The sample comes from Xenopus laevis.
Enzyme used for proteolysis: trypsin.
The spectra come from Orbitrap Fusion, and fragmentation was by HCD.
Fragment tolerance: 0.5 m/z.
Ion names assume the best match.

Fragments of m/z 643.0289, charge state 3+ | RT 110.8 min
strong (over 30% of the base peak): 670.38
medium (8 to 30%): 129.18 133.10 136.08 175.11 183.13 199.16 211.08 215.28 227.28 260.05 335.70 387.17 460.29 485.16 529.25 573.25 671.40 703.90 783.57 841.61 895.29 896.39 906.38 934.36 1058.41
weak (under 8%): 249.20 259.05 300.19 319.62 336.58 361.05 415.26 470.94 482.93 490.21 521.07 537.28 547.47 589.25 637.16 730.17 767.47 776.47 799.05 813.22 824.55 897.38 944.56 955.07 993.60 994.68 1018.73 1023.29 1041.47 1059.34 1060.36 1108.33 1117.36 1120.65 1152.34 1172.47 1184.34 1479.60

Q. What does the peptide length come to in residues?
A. Residue count: 17.

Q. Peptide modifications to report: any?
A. Negative.

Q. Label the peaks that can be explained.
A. [(175.11, "y1"), (361.05, "y3"), (460.29, "y4"), (573.25, "y5"), (670.38, "y6"), (335.70, "y6^2"), (783.57, "y7"), (993.60, "y9"), (730.17, "b6"), (934.36, "b8"), (589.25, "a5"), (637.16, "precursor-18^3"), (671.40, "y6 isotope")]

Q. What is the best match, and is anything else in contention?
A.
1. VMQEEIFGPLLPIVSVR - high, 99%

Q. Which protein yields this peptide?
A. Aldehyde dehydrogenase (aldh3a2.S, Q6GR28), residues 327 to 343 (other genes whose proteins hold it: 2).